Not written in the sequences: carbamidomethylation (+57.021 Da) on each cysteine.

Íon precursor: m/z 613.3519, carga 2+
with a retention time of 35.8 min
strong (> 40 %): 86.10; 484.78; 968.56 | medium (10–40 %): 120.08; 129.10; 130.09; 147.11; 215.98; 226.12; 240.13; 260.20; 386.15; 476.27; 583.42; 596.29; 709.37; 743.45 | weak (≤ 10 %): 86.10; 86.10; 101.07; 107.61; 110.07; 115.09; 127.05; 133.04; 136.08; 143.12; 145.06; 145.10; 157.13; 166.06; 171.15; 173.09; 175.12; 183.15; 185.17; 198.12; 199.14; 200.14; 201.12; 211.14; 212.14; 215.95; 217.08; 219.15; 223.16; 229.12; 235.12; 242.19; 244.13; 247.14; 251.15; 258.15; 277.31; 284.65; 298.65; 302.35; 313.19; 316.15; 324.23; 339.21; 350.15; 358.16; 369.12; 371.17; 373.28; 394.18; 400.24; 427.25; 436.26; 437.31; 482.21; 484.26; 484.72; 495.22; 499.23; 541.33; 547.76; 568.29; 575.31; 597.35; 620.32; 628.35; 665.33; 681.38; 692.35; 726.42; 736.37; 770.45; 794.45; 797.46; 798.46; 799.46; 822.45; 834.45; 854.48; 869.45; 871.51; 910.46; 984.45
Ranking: {"GSIPQCPIIIK": "low", "GSLPQCPIIIK": "low"}
Measured neutral mass: 1224.689 Da
Fragment ions, taking the likeliest candidate: 147.11 is y1, 260.20 is y2, 373.28 is y3, 583.42 is y5, 743.45 is y6, 871.51 is y7, 436.26 is y7(2+), 968.56 is y8, 484.78 is y8(2+), 541.33 is y9(2+), 145.06 is b2, 258.15 is b3, 129.10 is y1-H2O, 130.09 is y1-NH3, 242.19 is y2-H2O, 726.42 is y6-NH3, 854.48 is y7-NH3, 476.27 is y8-NH3(2+), 127.05 is b2-H2O, 240.13 is b3-H2O, 183.15 is int(IP-CO), 198.12 is int(PQ-CO), 201.12 is int(SI), 211.14 is int(IP), 226.12 is int(PQ), 324.23 is int(PII), 371.17 is int(CPI), 386.15 is int(PQC), 437.31 is int(PIII), 484.26 is int(CPII), 499.23 is int(IPQC), 596.29 is int(PQCPI), 709.37 is int(PQCPII), 86.10 is immonium L/I, 101.07 is immonium Q, 133.04 is immonium C(cam)

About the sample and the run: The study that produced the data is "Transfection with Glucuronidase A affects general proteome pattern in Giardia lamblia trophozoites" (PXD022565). The sample derives from Giardia duodenalis assemblage B. Protease: trypsin. Fragmentation by HCD; spectra measured on Q Exactive HF.